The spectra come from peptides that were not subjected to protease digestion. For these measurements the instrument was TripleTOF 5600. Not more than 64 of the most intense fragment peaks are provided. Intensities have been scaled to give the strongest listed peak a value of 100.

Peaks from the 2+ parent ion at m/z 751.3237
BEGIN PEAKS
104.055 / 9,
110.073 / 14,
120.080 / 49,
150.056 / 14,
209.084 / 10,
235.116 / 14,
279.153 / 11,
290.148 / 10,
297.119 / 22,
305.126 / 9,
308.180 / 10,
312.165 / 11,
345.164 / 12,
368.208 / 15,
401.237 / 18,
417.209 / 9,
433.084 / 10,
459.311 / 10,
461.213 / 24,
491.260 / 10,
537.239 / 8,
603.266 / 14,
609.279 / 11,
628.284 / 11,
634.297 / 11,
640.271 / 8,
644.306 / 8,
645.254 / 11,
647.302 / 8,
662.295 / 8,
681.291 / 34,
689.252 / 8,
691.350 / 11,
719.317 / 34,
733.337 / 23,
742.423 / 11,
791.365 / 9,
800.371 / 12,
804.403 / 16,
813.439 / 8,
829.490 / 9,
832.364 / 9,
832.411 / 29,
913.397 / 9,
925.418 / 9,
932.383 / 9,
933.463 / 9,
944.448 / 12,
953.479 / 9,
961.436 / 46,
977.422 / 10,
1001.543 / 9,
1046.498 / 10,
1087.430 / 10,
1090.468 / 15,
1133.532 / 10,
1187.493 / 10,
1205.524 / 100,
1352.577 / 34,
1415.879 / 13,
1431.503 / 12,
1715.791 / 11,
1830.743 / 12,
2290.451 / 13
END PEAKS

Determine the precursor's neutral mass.
The value is 1500.633 Da, the product of (m/z − 1.00728) and 2.

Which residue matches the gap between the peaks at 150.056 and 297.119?
Between the peaks lies a gap of 147.063, matching phenylalanine (F), for which the residue mass is 147.068.

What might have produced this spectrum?
[-17.0265]-QDLGQHGLEEDFM [99%]

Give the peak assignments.
1205.524 = b(11) | 120.080 = imm F | 961.436 = b(9) | 1352.577 = b(12) | 719.317 = b(7) | 832.411 = b(8) | 297.119 = y(2) | 804.403 = a(8) | 1090.468 = b(10) | 150.056 = y(1) | 603.266 = b(11)++ | 110.073 = imm H | 944.448 = b(9)-NH3 | 312.165 = a(3) | 645.254 = b(6)-NH3 | 634.297 = a(6) | 977.422 = y(8) | 1187.493 = b(11)-H2O | 308.180 = int(HGL) | 1087.430 = y(9)-H2O | 933.463 = a(9) | 104.055 = imm M | 644.306 = b(6)-H2O | 662.295 = b(6) | 537.239 = b(10)-NH3++

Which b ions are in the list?
b6, b7, b8, b9, b10, b11 and b12.

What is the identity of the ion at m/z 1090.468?
Assignment for m/z 1090.468: b(10), i.e. the first 10 residues (QDLGQHGLEE), charge 1+.